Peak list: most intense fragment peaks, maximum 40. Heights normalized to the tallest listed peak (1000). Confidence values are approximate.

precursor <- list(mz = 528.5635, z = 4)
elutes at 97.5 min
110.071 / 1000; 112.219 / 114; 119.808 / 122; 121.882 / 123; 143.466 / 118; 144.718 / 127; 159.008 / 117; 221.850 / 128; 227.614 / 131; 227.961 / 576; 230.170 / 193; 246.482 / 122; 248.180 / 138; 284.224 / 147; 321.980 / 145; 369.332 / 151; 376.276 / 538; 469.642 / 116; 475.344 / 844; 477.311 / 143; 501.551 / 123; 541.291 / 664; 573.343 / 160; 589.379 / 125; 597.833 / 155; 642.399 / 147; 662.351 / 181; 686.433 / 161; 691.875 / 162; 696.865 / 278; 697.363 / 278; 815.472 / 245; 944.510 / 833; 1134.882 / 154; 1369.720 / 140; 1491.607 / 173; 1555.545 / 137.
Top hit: [TMT6plex]-ITELEEHIESLIVK[TMT6plex]
Confidence in the match: confident, 99%
Modifications: a TMT 6/10/11-plex tag on the N-terminus and a TMT 6/10/11-plex tag on K14
Formula: C90[13C]8H165N19[15N]2O29
Calculated monoisotopic mass: 2110.2291 Da
Mass error: -2.0 ppm
Bond coverage: 9 of 13
Species: Drosophila melanogaster
Annotated peaks: 110.07 [immonium H] | 230.17 [tag ion] | 376.28 [y1] | 475.34 [y2] | 541.29 [b7²⁺] | 573.34 [b3] | 597.83 [b8²⁺] | 662.35 [b9²⁺] | 686.43 [b4] | 696.87 [b10-H2O²⁺] | 697.36 [b10-H2O²⁺ isotope] | 815.47 [b5] | 944.51 [b6]

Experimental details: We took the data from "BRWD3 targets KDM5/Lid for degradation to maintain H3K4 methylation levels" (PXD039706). Biological source: Drosophila melanogaster. 18-24 h embryos lysed in NP40 buffer; anti-HA magnetic bead IP; methanol/chloroform precipitation, trypsin digestion, TMT10plex labelling, pooled; MudPIT (C18/SCX) nanoLC-MS/MS with data-dependent HCD on Orbitrap. Enzyme used for proteolysis: trypsin. Instrument and fragmentation method: Orbitrap Fusion, HCD.